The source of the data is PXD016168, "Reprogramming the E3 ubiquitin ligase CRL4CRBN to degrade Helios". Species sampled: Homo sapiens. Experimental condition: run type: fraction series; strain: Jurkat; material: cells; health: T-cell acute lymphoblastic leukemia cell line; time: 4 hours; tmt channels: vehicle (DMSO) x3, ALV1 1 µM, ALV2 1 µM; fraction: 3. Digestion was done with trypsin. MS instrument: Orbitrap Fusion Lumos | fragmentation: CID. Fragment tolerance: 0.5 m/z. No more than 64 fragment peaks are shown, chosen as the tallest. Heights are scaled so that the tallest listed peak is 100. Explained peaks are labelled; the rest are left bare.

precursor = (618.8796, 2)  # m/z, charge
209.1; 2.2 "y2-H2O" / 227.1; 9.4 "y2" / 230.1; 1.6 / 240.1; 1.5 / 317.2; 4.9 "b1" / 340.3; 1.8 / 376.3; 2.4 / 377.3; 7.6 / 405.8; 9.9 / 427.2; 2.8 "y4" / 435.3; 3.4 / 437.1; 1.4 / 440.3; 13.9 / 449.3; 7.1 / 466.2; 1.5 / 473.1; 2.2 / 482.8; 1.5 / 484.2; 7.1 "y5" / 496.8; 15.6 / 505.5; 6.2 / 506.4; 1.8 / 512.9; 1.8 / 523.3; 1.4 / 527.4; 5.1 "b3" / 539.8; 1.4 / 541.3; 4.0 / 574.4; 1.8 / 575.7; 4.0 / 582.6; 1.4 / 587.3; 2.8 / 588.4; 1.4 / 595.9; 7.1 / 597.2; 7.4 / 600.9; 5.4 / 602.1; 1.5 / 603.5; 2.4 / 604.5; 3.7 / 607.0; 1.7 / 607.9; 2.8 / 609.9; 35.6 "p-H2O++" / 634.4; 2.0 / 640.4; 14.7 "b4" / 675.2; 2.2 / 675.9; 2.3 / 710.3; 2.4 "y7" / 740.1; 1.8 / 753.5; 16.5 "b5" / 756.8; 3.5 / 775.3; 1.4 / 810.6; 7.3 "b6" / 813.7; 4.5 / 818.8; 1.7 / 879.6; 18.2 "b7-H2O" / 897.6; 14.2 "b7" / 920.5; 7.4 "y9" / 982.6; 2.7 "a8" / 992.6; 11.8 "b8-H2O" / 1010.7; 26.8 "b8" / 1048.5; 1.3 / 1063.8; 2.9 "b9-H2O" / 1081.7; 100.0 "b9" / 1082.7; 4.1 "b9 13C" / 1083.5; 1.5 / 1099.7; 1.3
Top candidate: [TMT6plex]-SPILLGSLAH (0.99)
Calculated mass: 1235.7441 Da; Precursor mass error: +0.5 ppm; Source protein: 3-hydroxyisobutyrate dehydrogenase, mitochondrial (HIBADH, P31937); Position in protein: 298-307; Observed mass: 1235.745 Da; Residues whose order the peaks leave open: P2-I3